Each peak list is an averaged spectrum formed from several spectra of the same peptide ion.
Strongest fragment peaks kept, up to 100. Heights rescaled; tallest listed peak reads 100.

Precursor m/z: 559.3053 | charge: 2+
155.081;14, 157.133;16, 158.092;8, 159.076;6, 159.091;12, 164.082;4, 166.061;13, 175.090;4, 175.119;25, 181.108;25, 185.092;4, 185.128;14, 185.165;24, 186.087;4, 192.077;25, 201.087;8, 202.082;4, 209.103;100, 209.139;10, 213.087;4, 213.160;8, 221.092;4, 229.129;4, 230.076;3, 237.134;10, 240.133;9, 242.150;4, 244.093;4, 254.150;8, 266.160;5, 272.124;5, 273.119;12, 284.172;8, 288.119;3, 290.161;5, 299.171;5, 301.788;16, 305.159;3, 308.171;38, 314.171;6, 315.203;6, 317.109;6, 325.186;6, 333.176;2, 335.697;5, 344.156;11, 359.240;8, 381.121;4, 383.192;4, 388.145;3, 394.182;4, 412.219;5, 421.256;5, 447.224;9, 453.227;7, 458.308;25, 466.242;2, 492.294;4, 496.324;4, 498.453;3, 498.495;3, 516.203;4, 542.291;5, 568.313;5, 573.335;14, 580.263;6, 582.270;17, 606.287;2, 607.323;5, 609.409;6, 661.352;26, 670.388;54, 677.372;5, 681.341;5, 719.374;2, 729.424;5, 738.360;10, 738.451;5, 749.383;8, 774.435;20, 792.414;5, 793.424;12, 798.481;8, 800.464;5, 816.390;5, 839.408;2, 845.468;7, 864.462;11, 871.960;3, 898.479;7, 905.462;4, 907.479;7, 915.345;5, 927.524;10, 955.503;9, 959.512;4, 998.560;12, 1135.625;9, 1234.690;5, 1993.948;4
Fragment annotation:
| m/z | ion |
|---|---|
| 175.12 | y1 |
| 607.32 | y5 |
| 793.42 | y7 |
| 864.46 | y8 |
| 155.08 | b2 |
| 254.15 | b3 |
| 325.19 | b4 |
| 412.22 | b5 |
| 158.09 | y1-NH3 |
| 729.42 | y7-CH4SO |
| 800.46 | y8-CH4SO |
Sequence: GPVASVAM[Oxidation]ITR (prob. 90%)
Mods: oxidation on M8
Chemical formula: C47H84N14O15S
Share of listed intensity explained: 11%
Stretches of unproven order: G1-P2, A7-T10

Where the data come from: The sample was obtained from Escherichia coli. Peptides were fragmented with HCD.